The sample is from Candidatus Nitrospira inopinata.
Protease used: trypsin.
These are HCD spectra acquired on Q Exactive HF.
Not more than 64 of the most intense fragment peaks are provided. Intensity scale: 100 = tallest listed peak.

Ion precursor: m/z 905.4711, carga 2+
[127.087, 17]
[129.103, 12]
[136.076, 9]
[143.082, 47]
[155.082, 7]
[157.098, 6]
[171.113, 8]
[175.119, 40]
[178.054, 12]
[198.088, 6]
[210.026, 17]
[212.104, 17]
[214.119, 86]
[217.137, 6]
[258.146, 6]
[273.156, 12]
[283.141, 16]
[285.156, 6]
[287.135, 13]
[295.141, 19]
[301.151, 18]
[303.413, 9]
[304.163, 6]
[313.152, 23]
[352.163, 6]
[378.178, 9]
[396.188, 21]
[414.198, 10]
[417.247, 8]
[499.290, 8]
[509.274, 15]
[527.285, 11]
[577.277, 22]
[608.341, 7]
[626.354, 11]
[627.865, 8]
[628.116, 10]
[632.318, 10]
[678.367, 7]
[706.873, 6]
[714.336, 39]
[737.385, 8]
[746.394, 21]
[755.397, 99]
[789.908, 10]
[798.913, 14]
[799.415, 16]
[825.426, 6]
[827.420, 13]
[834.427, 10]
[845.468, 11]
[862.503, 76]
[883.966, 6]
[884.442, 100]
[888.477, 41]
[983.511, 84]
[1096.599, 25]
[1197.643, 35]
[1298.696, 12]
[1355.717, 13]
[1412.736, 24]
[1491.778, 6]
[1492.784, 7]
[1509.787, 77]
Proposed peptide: (carb)-VASPGGTTIVGLHC(cam)LER
Estimated confidence: high
Elemental formula: C76H128N24O25S
Bond coverage: 15 of 16
Protein match: Pyrroline-5-carboxylate reductase (proC, A0A0S4KNC4)
Protein positions: 233-249
Neutral mass: 1808.928 Da
Peak assignments:
mz,ion
175.119,y1
304.163,y2
417.247,y3
577.277,y4
884.442,y7
1197.643,y10
1298.696,y11
1355.717,y12
1412.736,y13
706.873,y13²⁺
1509.787,y14
755.397,y14²⁺
798.913,y15²⁺
834.427,y16²⁺
143.082,b1
214.119,b2
301.151,b3
827.420,b9
983.511,b11
1096.599,b12
287.135,y2-NH3
1491.778,y14-H2O
746.394,y14-H2O²⁺
789.908,y15-H2O²⁺
825.426,y16-H2O²⁺
283.141,b3-H2O
273.156,a3
127.087,internal-PG-CO
129.103,internal-VG-CO
155.082,internal-PG
157.098,internal-VG
171.113,internal-GL
212.104,internal-PGG
313.152,internal-ASPG
414.198,internal-PGGTT
527.285,internal-PGGTTI
799.415,y15²⁺+i
1492.784,y14-H2O+i